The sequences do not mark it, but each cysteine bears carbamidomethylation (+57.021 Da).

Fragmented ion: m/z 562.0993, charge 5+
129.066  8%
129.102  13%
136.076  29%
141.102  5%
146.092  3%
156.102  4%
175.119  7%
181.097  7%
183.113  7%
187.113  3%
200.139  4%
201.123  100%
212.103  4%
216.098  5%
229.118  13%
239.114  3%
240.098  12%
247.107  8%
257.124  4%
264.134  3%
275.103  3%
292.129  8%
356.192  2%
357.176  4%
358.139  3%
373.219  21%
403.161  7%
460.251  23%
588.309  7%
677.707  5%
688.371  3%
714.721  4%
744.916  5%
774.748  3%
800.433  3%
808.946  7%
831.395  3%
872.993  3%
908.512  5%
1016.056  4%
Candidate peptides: {"DLQQYQSQAKQLFRKLNEQSPTR": 0.99}
Mods: none | Molecular formula: C121H196N38O39 | Calculated mass: 2805.4522 Da | Mass error: +2.8 ppm | Matched intensity: 75% | Bond coverage: 14 of 22 | Taxon: Homo sapiens | Order not fixed by the main ion series: D1-L2, Y5-Q6, S7-Q8, F13-L16, N17-E18, P21-T22
Peak labels: 175.12: y1; 373.22: y3; 187.11: y3(2+); 460.25: y4; 588.31: y5; 831.40: y7; 688.37: y11(2+); 744.92: y12(2+); 808.95: y13(2+); 872.99: y14(2+); 908.51: y15(2+); 1016.06: y17(2+); 677.71: y17(3+); 774.75: y19(3+); 229.12: b2; 357.18: b3; 356.19: y3-NH3; 800.43: y13-NH3(2+); 201.12: a2; 200.14: int(AK); 216.10: int(QS); 257.12: int(QQ); 264.13: int(QY-CO); 292.13: int(QY); 136.08: immonium Y

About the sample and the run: Sampled organism(s): Homo sapiens. Experimental condition: clinical group: histologically normal; time: adult; material: rectum; extract: basic reversed-phase peptide fractionation; method: basic reversed-phase fractionation, LTQ Orbitrap Elite; fraction: 05. Protease: trypsin. MS2 fragmentation method: HCD.